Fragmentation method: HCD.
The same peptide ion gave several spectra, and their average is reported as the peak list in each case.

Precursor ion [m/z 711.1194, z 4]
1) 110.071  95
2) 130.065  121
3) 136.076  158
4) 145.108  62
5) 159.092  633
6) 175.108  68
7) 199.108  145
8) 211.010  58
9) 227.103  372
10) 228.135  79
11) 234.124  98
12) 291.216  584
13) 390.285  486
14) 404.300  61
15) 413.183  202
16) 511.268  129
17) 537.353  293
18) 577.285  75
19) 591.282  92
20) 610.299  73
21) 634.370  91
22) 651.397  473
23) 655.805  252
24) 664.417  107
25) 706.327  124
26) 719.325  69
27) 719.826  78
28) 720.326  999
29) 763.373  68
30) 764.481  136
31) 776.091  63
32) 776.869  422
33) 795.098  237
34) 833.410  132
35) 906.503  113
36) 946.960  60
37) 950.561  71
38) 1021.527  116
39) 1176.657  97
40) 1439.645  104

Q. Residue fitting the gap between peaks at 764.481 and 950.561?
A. The two peaks differ by 186.080; this matches tryptophan (W), residue mass 186.079.

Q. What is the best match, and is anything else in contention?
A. (itraq4)-RVFIMDDC(cam)EEIIPEWLNFVK(itraq4)
Assignment confidence: 0.99

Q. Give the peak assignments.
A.
m/z 145.108: tag ion
m/z 159.092: imm(W)
m/z 199.108: int. PE-CO
m/z 227.103: int. PE
m/z 228.135: int. LN
m/z 291.216: y1
m/z 390.285: y2
m/z 413.183: int. PEW
m/z 511.268: b7++
m/z 537.353: y3
m/z 591.282: b8++
m/z 634.370: y4-NH3
m/z 651.397: y4
m/z 655.805: b9++
m/z 720.326: b10++
m/z 764.481: y5
m/z 776.869: b11++
m/z 833.410: b12++
m/z 906.503: b6
m/z 950.561: y6
m/z 1021.527: b7
m/z 1176.657: y8
m/z 1439.645: b10

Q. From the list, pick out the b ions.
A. b6, b7, b8, b9, b10, b11 and b12.

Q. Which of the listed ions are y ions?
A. y1, y2, y3, y4, y5, y6 and y8.